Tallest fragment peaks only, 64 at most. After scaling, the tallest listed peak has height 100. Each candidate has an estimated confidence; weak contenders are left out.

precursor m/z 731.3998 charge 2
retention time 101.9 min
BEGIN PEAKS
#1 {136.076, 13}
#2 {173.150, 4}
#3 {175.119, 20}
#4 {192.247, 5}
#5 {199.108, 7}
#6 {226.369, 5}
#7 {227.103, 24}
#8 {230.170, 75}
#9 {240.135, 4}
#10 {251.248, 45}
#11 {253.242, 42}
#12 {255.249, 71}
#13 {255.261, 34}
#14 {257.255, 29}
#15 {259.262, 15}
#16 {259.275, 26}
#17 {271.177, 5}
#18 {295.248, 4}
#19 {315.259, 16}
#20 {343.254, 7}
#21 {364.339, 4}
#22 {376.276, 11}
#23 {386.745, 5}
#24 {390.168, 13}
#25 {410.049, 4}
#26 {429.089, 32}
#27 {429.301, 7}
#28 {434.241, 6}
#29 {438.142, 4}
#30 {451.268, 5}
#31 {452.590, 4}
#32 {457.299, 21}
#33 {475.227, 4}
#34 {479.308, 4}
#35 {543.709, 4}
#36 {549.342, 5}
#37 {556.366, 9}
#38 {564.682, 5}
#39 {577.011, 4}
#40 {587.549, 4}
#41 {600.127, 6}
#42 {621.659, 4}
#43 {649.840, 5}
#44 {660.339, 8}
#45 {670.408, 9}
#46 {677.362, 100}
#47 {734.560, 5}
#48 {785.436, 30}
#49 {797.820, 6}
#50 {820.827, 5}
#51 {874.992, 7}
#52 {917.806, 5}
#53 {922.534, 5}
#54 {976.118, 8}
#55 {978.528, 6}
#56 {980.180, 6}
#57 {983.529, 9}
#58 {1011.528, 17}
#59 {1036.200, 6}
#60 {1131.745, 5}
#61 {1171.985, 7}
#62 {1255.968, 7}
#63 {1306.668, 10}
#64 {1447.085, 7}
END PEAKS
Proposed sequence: (+229.16)-INVNDPEYIR - confident, 99%
Mods: a TMT 6/10/11-plex tag on the N-terminus
Molecular formula: C62[13C]4H105N16[15N]O20
Error: +1.7 ppm
Bond coverage: 7 of 9
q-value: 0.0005
Precursor neutral mass: 1460.785 Da
Order taken from the database: P6-E7, Y8-I9
Labelled peaks:
m/z 136.076: imm Y
m/z 175.119: y1
m/z 230.170: cleaved tag
m/z 271.177: y2-NH3
m/z 315.259: a1
m/z 343.254: b1
m/z 390.168: PEY internal
m/z 429.301: a2
m/z 434.241: y3-NH3
m/z 451.268: y3
m/z 457.299: b2
m/z 556.366: b3
m/z 660.339: y5-NH3
m/z 670.408: b4
m/z 677.362: y5
m/z 785.436: b5
m/z 1011.528: b7

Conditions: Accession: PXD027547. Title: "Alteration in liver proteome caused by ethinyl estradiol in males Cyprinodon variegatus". Sample source (organism): Cyprinodon variegatus. Recorded for this sample: run type: fraction series; material: liver; sex: male; TMT mix: 5 ethinyl estradiol 100 ng/L pools and 5 solvent control (DMSO) pools; time: 7 days exposure. The protein sample was treated with trypsin for digestion. Note that the instrument was LTQ Orbitrap Elite.